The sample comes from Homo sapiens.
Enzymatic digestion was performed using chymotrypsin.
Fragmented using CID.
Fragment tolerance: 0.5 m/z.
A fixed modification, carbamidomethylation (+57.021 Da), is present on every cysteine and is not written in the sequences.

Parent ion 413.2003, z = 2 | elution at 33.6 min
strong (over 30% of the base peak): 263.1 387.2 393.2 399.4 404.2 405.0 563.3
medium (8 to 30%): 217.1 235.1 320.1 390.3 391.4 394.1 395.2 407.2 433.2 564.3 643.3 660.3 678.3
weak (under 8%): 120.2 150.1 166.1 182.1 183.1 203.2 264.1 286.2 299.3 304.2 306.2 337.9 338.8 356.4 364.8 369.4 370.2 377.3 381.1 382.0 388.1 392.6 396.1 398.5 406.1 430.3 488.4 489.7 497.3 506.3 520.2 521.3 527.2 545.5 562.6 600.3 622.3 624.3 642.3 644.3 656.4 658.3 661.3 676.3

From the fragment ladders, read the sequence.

Neutral mass 824.386 Da (precursor m/z 413.2003, 2+).

Starting from water plus a proton (19.018), the y series reads from the C-terminus:
y1 150.1: +131.1 = M
y2 306.2: +156.1 = R
y3 393.2: +87.0 = S
y4 506.3: +113.1 = L/I
y5 563.3: +57.0 = G
y6 678.3: +115.0 = D
What remains between the final y ion and the whole peptide (MH+)? 147.1 = F

In the b series, reading runs from the N-terminus and begins at a proton (1.007):
b2 263.1: +262.1 = possibly D + F, or D + M(+15.99), or M + M, or V + Y
b3 320.1: +57.0 = G
b4 433.2: +113.1 = L/I
b5 520.2: +87.0 = S
b6 676.3: +156.1 = R
The last b ion falls 131.1 short of MH+ minus water, which corresponds to M

FDGISRM is the matched peptide, and its calculated mass is 824.385 Da. Note that the steps do not separate L from I.

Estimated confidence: 0.99
Annotation: 150.1 [y1] | 235.1 [a2] | 263.1 [b2] | 306.2 [y2] | 320.1 [b3] | 393.2 [y3] | 394.1 [y3 isotope] | 404.2 [parent-H2O++] | 433.2 [b4] | 506.3 [y4] | 520.2 [b5] | 563.3 [y5] | 564.3 [y5 isotope] | 658.3 [b6-H2O] | 660.3 [y6-H2O] | 676.3 [b6] | 678.3 [y6]